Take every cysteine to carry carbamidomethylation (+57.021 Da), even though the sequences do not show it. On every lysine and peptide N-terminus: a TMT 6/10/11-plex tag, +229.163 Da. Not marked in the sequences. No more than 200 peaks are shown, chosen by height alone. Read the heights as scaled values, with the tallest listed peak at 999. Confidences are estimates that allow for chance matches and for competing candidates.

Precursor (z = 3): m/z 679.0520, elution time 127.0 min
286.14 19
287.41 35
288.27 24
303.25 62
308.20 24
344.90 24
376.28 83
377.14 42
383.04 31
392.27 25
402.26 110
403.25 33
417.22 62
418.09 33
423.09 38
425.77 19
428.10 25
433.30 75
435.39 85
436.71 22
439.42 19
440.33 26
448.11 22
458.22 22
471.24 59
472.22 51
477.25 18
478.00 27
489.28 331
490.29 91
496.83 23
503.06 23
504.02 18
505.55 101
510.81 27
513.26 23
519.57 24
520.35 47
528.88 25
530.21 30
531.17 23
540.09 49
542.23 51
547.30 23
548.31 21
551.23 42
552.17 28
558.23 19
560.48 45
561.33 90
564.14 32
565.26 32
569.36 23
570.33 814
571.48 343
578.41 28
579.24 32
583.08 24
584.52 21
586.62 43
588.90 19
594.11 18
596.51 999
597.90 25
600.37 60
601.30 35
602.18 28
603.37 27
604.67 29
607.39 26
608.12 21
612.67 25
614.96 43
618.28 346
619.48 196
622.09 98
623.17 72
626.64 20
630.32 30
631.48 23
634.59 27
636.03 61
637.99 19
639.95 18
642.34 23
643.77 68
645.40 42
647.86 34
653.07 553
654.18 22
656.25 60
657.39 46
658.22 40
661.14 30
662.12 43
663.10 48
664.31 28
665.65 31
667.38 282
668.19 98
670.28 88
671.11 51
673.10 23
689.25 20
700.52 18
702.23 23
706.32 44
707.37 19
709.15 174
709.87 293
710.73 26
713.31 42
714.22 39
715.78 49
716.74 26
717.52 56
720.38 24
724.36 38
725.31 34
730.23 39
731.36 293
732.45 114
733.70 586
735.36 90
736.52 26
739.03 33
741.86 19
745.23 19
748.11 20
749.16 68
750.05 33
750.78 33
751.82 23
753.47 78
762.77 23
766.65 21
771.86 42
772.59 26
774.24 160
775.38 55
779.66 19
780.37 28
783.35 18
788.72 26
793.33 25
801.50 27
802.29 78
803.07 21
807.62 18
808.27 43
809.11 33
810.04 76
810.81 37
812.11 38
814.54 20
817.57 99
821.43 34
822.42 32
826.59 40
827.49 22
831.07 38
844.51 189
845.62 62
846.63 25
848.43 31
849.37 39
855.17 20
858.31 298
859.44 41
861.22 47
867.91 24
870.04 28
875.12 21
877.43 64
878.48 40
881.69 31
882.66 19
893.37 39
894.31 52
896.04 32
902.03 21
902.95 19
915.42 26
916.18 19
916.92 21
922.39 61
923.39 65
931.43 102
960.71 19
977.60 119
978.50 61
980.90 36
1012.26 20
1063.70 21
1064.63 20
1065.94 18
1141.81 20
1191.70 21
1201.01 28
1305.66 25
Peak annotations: 303.25 (y2 +QR); 402.26 (y3 +V); 489.28 (y4 +S); 618.28 (y5 +E); 731.36 (y6 +I); 844.51 (y7 +L); 733.70 (y13^2); 570.33 (b4); 667.38 (b5 +P); 1191.70 (b10); 596.51 (b10^2); 653.07 (b11^2 +L); 709.87 (b12^2 +I); 817.57 (b14^2 +ES); 931.43 (b16^2 +VQ); 774.24 (b13^2 or y14-18^2); 403.25 (y3+i); 490.29 (y4+i); 571.48 (b4+i); 668.19 (b5+i); 732.45 (y6+i); 845.62 (y7+i)
Putative peptide: GSPVPPLDQALIESVQR
Confidence: secure
Runners-up: none in contention
Molecular formula: C87[13C]4H152N23[15N]O28
Theoretical neutral mass: 2034.1312 Da
Error: +1.4 ppm
Explained intensity: 46%
Protein: histone acetyltransferase (PAPYR_1805, A0ABQ8URD5)
Location: 304-320
Precursor neutral mass: 2034.134 Da

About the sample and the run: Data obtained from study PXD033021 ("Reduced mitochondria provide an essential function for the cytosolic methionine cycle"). The sample material stems from Paratrimastix pyriformis. Conditions of this sample: material: cells; tmt channels: differential centrifugation subcellular fractions (LOPIT). Digested with trypsin. Which instrument and fragmentation? Orbitrap Fusion and CID. MS2 resolution: low (0.5 m/z tolerance).